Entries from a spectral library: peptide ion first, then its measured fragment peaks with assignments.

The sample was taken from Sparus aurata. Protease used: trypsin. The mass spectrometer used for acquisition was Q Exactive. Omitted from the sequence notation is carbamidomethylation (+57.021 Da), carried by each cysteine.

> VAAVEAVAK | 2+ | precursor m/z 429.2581
(69.071 3) (70.066 29) (72.081 100) [Imm-V]
(74.061 9) (84.045 7) [Imm-E-H2O] (84.081 18) [Imm-K-NH3]
(86.097 53) (87.056 3) (91.058 3)
(98.984 5) (101.071 5) (102.055 6) [Imm-E]
(104.053 5) (110.072 32) (110.562 3)
(115.087 4) (120.081 17) (129.102 21) [y1-H2O]
(130.086 13) [y1-NH3] (136.076 9) (143.118 44) [a2]
(147.113 10) [y1] (155.081 3) (157.097 4)
(158.092 4) (171.113 36) [b2] (172.888 3)
(173.128 7) (175.108 7) (175.119 12)
(185.092 5) (185.165 3) (195.088 5)
(197.128 6) (201.123 4) [y2-NH3] (215.139 3)
(218.150 6) [y2] (229.118 3) (233.165 7)
(237.134 3) (242.150 9) [b3] (252.110 3)
(257.160 3) (300.155 9) [internal-AVE] (312.203 7)
(317.218 6) [y3] (342.214 3) (359.028 8)
(359.240 4) (371.192 15) [internal-AAVE] (372.679 6)
(388.254 6) [y4] (442.229 8) (442.265 3)
(458.308 3) (486.340 6) (517.297 7) [y5]
(616.366 5) [y6] (647.298 5) (657.400 7)
(687.402 8) [y7] (721.394 3) (735.540 3)
(758.439 3) [y8]
Certainty: very strong, 99%

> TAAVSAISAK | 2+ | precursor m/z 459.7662
(70.066 16) (72.081 24) [Imm-V] (74.061 24) [a1]
(84.045 6) (84.081 15) [Imm-K-NH3] (86.097 24) [Imm-L/I]
(100.076 3) (101.071 18) (110.072 6)
(115.087 2) [internal-AA-CO] (120.081 6) (127.087 3)
(129.066 3) (129.102 17) [y1-H2O] (130.086 7) [y1-NH3]
(131.081 2) [internal-SA-CO] (133.043 2) (136.076 17)
(143.081 2) [internal-AA] (143.118 17) [internal-AV-CO] (145.097 100) [a2]
(147.113 13) [y1] (155.081 2) [b2-H2O] (158.092 2)
(159.076 4) [internal-SA] (171.113 5) [internal-AV] (173.092 78) [b2]
(173.128 4) (175.119 4) (183.149 2)
(199.107 6) (201.123 3) [y2-NH3] (218.150 7) [y2]
(223.107 4) (226.118 5) [b3-H2O] (240.134 4) [internal-AVS-H2O]
(244.129 30) [b3] (251.102 2) (254.149 2) [internal-SAI-H2O]
(258.144 5) [internal-AVS] (262.139 2) (267.116 3)
(272.160 5) [internal-SAI] (272.172 2) (299.135 2)
(305.181 23) [y3] (311.172 7) (315.202 3) [a4]
(329.181 4) [internal-AAVS] (343.198 2) [b4] (359.192 3) [internal-SAIS]
(362.201 2) (363.187 3) (398.203 3)
(412.217 3) [b5-H2O] (418.265 7) [y4] (442.230 3)
(442.265 4) (451.227 2) (489.302 6) [y5]
(576.334 28) [y6] (675.403 9) [y7] (709.360 3)
(746.439 18) [y8]
Certainty: very strong, 99%